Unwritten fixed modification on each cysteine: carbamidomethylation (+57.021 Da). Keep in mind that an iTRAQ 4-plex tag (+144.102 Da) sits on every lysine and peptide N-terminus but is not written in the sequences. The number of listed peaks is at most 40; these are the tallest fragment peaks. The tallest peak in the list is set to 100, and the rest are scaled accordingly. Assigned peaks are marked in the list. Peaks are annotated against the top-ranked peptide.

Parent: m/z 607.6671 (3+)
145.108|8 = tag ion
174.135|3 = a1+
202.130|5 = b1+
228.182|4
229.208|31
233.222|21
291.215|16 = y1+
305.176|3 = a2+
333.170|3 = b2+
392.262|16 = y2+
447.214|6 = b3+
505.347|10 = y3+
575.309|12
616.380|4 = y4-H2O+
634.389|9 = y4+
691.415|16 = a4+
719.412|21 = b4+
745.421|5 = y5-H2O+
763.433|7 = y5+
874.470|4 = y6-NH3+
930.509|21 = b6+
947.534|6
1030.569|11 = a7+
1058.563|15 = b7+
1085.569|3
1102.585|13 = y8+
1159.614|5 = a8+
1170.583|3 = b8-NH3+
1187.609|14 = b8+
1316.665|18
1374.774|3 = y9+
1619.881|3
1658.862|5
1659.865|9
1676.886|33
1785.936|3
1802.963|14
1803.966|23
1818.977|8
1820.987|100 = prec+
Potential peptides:
#1 GMNKPNQEELTK 0.99
Modifications: only the fixed ones; Calculated mass: 1819.9828 Da; Bond coverage: 10 of 11; Source protein: Uncharacterized protein (E8M63_01155, A0A1D3E5I4); Residues: 130-141; Protein's organism: Neisseria gonorrhoeae; Order not shown by the fragments: P5-N6

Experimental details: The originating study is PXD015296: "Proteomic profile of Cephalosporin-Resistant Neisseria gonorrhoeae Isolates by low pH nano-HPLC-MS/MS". Sample species: Neisseria gonorrhoeae. Experimental condition: material: cells; medium: GC agar; time: 20 h growth; extract: whole-cell lysate, tryptic peptides; itraq channels: reference strain ATCC 49226 (114) and three cephalosporin-resistant clinical isolates (115, 116, 117). Protease used: trypsin. Note that the instrument was Q Exactive.